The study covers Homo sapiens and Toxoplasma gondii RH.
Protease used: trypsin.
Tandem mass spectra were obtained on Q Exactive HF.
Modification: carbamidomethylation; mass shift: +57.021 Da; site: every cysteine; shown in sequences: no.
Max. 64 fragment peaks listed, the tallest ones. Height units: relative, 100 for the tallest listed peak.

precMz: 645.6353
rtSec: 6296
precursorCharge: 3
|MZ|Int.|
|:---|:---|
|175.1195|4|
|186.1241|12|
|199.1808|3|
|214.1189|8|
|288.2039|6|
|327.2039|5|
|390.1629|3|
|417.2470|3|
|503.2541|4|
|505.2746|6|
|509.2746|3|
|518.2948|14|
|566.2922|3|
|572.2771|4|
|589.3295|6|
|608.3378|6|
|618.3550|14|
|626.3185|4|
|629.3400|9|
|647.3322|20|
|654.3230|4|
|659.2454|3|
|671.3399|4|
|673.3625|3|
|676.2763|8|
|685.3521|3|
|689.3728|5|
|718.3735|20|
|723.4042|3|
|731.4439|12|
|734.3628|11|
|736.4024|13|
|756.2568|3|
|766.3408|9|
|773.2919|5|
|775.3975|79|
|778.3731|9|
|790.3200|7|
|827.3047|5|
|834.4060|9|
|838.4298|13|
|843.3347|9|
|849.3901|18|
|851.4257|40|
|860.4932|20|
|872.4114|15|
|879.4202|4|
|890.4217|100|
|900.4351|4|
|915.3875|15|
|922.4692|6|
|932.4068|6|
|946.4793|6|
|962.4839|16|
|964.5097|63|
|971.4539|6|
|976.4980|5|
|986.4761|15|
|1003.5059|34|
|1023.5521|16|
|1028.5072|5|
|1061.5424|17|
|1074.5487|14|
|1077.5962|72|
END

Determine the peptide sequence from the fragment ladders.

Since the precursor at m/z 645.6353 has charge 3+, its neutral mass is 1933.884 Da.

y series, read from the C-terminus, starting from water plus a proton (19.018):
y1 175.1195: +156.1017 = R
y2 288.2039: +113.0844 = L/I
y3 417.2470: +129.0431 = E
y4 518.2948: +101.0478 = T
y5 647.3322: +129.0374 = E
y6 718.3735: +71.0413 = A
y7 775.3975: +57.0240 = G
y8 890.4217: +115.0242 = D
y9 1003.5059: +113.0842 = L/I
y10 1074.5487: +71.0428 = A
Between the last y ion and the whole peptide (MH+): 860.34 = a gap that this step does not resolve

With a proton (1.007) as the starting point, the b ladder from the N-terminus reads:
b? 676.2763: +675.2690 = a gap that this step does not resolve
b? 790.3200: +114.0437 = perhaps N, or G + G
b? 932.4068: +142.0868 = perhaps A + A

Between the cleavages of b 790.3200 and y 1074.5487, by the precursor mass: 71.03 = A

Reading, N- to C-terminus: (675.2690 Da)(114.0437 Da)AALDGAETELR (unresolved stretches are given as masses). Read L as L or I.

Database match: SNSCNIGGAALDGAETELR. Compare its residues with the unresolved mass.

675.2690: SNSC(cam)NI, 675.265 by calculation
114.0437: GG, 114.043 by calculation
Peptide mass: 1933.880 Da (calculated).

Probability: 99%
Peak annotations: 175.1195 y1; 288.2039 y2; 417.2470 y3; 518.2948 y4; 647.3322 y5; 718.3735 y6; 775.3975 y7; 890.4217 y8; 1003.5059 y9; 1074.5487 y10; 676.2763 b6; 790.3200 b8; 932.4068 b10; 872.4114 y8-H2O; 986.4761 y9-NH3; 659.2454 b6-NH3; 773.2919 b8-NH3; 843.3347 b9-H2O